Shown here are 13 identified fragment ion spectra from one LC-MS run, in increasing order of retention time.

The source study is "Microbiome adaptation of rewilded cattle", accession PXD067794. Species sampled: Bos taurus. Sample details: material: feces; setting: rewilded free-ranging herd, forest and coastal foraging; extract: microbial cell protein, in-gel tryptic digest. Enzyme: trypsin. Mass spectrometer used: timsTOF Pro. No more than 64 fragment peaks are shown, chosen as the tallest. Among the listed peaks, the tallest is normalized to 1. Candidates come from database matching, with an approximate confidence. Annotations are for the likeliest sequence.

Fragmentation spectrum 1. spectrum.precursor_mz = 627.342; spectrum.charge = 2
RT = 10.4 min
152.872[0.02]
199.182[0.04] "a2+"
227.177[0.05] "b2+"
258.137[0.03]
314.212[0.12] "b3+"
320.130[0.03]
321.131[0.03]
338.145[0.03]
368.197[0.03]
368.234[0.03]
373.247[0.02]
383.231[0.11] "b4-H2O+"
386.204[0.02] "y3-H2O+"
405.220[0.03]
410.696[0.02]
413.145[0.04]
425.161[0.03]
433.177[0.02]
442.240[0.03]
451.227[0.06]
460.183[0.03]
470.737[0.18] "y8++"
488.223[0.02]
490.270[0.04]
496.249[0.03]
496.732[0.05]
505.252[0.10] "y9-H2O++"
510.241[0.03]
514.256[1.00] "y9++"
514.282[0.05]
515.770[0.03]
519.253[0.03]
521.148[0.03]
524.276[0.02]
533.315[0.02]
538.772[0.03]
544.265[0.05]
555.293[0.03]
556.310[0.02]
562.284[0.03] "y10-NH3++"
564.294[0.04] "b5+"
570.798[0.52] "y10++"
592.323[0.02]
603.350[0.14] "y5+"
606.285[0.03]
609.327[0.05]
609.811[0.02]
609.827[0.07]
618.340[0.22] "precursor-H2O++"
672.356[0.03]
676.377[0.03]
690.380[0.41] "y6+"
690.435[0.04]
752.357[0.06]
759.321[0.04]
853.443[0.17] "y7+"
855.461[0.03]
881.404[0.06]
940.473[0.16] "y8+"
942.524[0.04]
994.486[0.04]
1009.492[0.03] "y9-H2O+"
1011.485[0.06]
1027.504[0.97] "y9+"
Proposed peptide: LLSSYSAKQEK 99%
Chemical formula: C55H92N14O19; Share of listed intensity explained: 73%; Taxon: Bos taurus

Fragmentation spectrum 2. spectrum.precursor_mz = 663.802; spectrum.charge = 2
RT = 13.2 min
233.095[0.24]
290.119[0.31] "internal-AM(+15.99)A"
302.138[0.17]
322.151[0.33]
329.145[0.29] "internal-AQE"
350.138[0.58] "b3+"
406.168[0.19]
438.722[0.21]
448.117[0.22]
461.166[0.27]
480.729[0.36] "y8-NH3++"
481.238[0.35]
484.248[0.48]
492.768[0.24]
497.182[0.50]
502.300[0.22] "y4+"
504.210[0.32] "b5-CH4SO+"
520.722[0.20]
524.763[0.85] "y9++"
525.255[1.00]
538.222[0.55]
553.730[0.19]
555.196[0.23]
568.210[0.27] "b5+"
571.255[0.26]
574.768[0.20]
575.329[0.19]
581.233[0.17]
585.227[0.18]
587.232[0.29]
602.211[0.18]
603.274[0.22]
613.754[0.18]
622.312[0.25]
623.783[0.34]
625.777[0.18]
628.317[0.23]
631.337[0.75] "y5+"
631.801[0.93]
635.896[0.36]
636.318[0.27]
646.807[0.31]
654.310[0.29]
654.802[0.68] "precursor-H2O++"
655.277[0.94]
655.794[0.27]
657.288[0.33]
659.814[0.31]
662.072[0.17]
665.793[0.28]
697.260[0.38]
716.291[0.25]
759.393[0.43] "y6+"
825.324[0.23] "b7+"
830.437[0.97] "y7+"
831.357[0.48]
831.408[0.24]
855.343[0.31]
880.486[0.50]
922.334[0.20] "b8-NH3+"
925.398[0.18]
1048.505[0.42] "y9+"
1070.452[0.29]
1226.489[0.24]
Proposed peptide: YDAM(+15.99)AQENLQK 99%
Chemical formula: C55H87N15O21S; Share of listed intensity explained: 31%; Taxon: Bos taurus

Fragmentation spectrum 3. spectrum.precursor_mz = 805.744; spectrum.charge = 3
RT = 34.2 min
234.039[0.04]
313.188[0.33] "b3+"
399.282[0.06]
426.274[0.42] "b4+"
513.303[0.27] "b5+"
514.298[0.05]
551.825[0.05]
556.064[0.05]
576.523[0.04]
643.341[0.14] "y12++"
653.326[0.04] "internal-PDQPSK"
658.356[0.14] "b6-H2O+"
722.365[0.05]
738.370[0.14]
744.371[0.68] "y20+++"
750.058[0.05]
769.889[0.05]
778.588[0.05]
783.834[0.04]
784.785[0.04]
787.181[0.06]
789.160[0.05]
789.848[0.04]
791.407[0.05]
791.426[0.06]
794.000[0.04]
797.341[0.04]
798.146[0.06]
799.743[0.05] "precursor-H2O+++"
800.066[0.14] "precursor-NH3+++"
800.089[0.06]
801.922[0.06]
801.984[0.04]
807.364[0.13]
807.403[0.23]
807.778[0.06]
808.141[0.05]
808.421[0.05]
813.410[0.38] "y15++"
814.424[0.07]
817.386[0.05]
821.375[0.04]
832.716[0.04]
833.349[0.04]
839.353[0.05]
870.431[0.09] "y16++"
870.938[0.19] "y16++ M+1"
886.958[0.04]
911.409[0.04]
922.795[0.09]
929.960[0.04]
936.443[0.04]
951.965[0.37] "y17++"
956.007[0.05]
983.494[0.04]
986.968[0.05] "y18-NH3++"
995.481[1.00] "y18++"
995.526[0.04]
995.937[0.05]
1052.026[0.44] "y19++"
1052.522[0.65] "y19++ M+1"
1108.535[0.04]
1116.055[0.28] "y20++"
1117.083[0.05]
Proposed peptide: AIQISYNPDQPSKPNNIESATK 90%
Chemical formula: C104H167N29O37; Share of listed intensity explained: 69%; Taxon: Bos taurus

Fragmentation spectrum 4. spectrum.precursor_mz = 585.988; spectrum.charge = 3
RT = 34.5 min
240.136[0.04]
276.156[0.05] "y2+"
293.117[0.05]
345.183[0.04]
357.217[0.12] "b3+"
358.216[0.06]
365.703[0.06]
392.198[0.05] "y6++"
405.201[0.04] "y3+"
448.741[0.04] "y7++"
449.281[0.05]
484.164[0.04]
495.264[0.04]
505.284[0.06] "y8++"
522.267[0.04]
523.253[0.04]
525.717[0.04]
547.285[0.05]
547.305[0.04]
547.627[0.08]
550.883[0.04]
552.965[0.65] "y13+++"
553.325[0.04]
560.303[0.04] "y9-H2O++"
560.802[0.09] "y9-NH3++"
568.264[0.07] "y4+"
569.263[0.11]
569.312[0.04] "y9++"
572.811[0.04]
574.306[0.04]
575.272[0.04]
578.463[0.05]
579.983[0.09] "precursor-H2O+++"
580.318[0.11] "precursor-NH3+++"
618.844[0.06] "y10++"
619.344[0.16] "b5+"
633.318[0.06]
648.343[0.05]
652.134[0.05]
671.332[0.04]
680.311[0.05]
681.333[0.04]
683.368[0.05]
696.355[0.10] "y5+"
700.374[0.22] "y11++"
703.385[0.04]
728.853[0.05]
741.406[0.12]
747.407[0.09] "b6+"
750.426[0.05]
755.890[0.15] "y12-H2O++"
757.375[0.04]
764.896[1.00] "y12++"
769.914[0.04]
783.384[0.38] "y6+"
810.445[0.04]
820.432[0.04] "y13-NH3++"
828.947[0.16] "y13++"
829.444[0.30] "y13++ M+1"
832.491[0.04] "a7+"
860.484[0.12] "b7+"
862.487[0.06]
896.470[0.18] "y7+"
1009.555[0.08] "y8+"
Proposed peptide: VKEYVQLISKYEEK 99%
Chemical formula: C81H130N18O25; Share of listed intensity explained: 72%; Taxon: Bos taurus

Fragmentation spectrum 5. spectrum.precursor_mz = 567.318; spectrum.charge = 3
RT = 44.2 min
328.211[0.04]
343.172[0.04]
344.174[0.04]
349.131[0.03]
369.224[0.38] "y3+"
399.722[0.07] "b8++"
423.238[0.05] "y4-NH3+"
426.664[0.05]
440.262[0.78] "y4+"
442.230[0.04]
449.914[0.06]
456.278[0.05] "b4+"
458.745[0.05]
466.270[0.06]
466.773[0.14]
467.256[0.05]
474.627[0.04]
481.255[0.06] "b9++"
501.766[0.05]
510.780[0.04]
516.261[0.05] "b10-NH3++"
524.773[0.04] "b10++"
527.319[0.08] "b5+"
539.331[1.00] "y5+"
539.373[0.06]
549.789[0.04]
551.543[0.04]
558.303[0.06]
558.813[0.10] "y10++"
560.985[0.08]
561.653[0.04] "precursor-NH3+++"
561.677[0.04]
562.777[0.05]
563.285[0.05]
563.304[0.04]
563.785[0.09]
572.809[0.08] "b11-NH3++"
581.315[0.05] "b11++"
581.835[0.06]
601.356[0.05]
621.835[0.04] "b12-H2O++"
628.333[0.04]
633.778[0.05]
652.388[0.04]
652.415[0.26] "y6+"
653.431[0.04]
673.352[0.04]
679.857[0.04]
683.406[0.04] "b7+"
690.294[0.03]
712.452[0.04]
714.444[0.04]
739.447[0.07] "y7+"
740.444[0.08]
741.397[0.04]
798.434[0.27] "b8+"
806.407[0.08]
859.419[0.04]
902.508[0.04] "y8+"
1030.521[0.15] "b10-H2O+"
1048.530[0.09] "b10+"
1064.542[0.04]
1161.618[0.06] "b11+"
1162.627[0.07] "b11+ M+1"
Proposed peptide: LDKVAGVDYSLVAPPR 99%
Chemical formula: C77H126N20O23; Share of listed intensity explained: 66%; Taxon: Bos taurus

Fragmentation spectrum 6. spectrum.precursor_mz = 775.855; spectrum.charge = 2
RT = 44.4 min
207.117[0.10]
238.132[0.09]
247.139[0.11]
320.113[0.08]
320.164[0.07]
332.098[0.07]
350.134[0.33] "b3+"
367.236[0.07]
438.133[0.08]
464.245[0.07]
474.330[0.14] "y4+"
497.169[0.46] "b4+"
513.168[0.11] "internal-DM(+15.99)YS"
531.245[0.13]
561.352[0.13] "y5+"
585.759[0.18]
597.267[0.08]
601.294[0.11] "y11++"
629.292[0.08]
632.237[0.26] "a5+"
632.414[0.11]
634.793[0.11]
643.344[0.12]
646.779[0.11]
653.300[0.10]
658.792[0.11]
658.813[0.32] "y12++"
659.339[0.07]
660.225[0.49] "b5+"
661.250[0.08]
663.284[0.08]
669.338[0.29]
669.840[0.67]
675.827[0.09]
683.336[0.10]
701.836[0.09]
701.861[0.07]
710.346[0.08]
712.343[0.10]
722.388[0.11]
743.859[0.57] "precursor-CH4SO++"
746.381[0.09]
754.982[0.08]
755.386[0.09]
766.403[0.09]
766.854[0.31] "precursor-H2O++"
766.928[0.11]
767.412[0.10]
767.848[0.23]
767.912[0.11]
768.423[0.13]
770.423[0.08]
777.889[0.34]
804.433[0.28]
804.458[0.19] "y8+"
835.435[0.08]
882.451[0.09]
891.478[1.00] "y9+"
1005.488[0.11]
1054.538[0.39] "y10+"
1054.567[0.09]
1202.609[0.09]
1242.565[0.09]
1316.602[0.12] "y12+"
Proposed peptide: SFDM(+15.99)YSGDASLLTK 99%
Chemical formula: C67H103N15O25S; Share of listed intensity explained: 45%; Taxon: Bos taurus

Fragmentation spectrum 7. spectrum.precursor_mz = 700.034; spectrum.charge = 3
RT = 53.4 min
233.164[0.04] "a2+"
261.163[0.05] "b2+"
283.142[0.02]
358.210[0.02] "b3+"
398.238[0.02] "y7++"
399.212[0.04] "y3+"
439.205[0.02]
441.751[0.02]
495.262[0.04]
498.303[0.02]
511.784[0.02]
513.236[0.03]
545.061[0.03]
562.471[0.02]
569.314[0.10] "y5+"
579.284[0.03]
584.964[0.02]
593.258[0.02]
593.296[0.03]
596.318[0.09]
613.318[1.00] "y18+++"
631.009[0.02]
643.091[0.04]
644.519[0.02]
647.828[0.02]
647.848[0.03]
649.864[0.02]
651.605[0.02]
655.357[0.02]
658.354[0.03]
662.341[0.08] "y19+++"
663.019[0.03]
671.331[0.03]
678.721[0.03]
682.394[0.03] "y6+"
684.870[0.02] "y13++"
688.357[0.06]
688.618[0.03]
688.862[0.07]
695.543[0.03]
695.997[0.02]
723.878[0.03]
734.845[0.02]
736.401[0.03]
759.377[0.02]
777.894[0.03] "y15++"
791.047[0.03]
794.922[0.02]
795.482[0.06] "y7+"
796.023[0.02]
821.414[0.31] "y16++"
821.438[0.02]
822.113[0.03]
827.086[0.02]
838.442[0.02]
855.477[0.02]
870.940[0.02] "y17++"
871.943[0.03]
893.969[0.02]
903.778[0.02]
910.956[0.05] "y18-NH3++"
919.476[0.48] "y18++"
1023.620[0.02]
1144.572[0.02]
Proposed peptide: IFPVSGESGSDVQLLAVSHR 90%
Chemical formula: C92H148N26O30; Share of listed intensity explained: 64%

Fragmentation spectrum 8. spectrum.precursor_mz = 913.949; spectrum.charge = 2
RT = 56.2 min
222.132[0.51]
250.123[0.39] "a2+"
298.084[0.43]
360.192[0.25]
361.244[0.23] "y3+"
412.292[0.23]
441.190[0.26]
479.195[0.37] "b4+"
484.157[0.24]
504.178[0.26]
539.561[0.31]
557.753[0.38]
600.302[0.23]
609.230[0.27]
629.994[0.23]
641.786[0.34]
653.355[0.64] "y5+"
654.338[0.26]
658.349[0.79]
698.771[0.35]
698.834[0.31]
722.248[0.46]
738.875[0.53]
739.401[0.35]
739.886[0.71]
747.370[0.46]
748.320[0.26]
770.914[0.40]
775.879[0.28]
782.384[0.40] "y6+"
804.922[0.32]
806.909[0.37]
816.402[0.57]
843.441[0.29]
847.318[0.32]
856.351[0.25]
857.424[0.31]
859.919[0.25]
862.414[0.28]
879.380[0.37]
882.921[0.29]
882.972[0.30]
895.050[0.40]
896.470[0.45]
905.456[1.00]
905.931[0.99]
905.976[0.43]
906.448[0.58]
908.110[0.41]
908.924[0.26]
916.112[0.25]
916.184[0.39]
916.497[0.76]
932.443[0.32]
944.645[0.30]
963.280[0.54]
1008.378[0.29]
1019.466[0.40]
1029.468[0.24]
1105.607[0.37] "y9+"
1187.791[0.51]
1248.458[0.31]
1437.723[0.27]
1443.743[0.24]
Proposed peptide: NYNSENPIIEEYLTK 90%
Chemical formula: C81H123N19O29; Share of listed intensity explained: 10%

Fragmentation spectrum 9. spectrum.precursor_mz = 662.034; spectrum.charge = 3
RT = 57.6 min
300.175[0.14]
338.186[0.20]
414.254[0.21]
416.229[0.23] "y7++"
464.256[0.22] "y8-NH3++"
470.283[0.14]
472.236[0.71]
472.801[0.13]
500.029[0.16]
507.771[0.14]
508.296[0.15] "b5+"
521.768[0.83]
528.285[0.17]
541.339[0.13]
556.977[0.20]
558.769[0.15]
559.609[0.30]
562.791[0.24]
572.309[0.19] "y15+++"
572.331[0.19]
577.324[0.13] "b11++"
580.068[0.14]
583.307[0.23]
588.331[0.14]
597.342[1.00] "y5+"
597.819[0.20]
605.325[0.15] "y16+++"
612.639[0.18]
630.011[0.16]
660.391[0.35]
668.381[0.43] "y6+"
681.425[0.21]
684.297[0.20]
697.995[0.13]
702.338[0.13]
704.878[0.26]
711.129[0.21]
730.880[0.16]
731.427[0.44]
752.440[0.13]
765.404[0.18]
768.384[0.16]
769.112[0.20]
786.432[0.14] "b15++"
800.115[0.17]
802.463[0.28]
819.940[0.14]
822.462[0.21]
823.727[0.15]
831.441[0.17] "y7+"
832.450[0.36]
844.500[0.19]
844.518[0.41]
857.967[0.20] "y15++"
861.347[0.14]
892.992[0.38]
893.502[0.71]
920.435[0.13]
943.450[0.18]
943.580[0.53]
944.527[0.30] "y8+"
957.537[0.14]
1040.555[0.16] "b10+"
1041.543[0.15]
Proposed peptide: GLVHTQAGYLLYAALTHR 90%
Chemical formula: C91H142N26O24; Share of listed intensity explained: 22%

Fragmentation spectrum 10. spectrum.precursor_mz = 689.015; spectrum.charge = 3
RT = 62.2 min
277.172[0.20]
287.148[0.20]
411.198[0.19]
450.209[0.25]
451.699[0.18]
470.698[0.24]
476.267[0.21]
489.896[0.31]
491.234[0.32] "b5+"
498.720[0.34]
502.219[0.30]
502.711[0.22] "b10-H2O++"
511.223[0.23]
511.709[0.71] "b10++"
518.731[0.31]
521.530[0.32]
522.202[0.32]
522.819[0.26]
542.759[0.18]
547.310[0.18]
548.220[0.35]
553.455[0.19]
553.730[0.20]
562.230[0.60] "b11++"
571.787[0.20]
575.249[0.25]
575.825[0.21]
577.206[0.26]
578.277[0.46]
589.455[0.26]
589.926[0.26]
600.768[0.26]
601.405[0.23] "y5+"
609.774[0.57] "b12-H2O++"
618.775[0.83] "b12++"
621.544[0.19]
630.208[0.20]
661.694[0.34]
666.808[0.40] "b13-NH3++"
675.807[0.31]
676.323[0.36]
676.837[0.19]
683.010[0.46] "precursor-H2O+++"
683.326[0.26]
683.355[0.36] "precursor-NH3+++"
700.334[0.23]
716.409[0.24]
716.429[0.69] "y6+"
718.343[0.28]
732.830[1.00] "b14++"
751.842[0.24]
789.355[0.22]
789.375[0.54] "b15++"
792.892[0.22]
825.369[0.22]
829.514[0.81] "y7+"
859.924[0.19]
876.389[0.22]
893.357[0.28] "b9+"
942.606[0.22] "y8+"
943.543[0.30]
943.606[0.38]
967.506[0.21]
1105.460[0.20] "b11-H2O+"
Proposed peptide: SM(+15.99)KGAGTDEETLIDIIVTR 90%
Chemical formula: C86H149N23O33S; Share of listed intensity explained: 41%

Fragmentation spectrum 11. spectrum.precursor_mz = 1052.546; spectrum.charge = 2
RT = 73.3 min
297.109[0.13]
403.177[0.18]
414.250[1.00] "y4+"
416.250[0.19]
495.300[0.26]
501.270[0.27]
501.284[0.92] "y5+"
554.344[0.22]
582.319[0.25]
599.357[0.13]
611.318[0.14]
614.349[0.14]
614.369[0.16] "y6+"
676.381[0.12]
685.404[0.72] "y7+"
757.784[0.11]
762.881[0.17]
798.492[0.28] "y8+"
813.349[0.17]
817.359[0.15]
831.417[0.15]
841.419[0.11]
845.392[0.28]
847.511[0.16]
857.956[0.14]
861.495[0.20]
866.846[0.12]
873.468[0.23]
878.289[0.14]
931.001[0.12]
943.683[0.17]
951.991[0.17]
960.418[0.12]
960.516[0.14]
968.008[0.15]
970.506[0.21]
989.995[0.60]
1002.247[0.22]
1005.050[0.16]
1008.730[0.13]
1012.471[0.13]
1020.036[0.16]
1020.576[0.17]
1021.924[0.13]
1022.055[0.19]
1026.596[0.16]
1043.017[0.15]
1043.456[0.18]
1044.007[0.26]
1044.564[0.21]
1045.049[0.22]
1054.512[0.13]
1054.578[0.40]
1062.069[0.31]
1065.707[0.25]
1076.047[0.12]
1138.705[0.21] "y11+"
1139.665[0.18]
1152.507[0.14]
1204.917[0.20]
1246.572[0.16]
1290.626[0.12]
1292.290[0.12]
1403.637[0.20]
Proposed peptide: GFGGAM(+15.99)TDAAALNILALSPAAR 90%
Chemical formula: C91H150N26O29S; Share of listed intensity explained: 24%; Taxon: Bos taurus

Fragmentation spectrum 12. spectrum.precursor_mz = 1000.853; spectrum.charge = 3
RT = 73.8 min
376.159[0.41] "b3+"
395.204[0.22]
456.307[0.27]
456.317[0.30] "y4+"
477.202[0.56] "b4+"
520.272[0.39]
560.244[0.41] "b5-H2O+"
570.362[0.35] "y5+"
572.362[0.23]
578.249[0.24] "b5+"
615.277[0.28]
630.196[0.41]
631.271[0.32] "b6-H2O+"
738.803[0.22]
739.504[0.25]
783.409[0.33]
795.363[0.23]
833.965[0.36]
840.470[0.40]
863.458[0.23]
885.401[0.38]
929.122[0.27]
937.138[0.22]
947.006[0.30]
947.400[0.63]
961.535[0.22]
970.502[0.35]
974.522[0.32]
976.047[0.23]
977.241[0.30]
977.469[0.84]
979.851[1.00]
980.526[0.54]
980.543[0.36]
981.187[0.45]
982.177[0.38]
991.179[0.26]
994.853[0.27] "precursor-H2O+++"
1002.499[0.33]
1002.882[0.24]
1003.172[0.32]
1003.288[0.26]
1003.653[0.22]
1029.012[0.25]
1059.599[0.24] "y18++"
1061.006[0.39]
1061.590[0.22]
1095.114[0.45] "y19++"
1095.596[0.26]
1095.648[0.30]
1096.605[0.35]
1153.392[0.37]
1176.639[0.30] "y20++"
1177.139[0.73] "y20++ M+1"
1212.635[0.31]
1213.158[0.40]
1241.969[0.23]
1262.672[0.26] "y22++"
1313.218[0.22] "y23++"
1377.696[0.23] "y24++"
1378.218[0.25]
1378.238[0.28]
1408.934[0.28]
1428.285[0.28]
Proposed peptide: M(+15.99)VETTAYALLTNLNLKDM(+15.99)NYVNPVIK 90%
Chemical formula: C133H218N32O42S2; Share of listed intensity explained: 24%; Taxon: Bos taurus

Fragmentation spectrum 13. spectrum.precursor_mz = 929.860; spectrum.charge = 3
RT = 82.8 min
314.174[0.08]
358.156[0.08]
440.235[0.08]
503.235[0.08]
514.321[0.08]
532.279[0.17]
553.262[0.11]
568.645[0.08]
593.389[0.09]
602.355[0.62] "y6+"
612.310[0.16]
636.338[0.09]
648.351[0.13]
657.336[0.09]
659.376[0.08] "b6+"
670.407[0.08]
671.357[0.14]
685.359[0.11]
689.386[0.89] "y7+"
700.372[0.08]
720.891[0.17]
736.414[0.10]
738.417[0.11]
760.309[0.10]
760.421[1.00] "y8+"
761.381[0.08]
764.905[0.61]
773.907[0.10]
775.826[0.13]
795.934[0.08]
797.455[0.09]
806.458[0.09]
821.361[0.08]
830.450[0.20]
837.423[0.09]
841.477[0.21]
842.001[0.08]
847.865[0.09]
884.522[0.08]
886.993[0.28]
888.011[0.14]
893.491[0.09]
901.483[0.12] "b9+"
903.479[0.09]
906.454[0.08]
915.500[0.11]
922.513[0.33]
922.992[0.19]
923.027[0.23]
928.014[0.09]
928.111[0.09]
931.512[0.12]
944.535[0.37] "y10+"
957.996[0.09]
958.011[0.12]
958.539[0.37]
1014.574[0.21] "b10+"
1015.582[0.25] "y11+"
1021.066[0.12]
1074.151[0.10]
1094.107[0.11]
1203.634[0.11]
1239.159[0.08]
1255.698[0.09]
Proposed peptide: AYPLTLGANIGTTTTAILAALASPGSTLK 90%
Chemical formula: C125H211N31O40; Share of listed intensity explained: 33%; Taxon: Bos taurus